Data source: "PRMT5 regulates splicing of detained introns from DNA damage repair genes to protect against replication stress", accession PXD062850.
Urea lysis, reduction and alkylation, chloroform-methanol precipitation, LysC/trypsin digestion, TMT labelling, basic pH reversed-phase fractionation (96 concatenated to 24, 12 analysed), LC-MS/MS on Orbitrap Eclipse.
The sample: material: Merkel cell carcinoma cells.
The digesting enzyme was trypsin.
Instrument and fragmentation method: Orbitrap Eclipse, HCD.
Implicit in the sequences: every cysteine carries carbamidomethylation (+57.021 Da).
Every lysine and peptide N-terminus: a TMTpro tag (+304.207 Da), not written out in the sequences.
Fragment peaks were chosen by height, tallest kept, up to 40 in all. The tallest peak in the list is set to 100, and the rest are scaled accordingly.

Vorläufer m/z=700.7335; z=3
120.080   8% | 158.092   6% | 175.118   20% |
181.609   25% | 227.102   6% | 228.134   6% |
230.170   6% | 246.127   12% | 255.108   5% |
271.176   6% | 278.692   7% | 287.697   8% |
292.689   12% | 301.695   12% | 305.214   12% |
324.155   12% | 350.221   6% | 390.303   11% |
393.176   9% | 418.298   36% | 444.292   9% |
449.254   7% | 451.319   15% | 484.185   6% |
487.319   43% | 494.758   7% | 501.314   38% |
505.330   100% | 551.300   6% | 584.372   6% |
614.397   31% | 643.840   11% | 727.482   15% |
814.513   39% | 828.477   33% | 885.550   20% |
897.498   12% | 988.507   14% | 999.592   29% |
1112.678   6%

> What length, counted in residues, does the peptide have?
17 residues in total.

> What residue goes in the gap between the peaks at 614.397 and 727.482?
That is a gap of 113.085, so it matches leucine or isoleucine (L/I) (residue mass 113.084).

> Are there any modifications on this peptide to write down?
No, none to report.

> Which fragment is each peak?
175.118: y1+ | 444.292: y4+ | 501.314: y5+ | 614.397: y6+ | 727.482: y7+ | 814.513: y8+ | 885.550: y9+ | 999.592: y10+ | 1112.678: y11+ | 418.298: b1+ | 505.330: b2+ | 828.477: b5+ | 988.507: b6+ | 158.092: y1-NH3+ | 271.176: y2-NH3+ | 487.319: b2-H2O+ | 584.372: b3-H2O+ | 390.303: a1+ | 227.102: int. PE | 228.134: int. LN | 324.155: int. PPE | 484.185: int. PPEC | 305.214: tag ion

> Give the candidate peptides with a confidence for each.
LSPPECLNASLLGGVLR
Probability correct: 0.99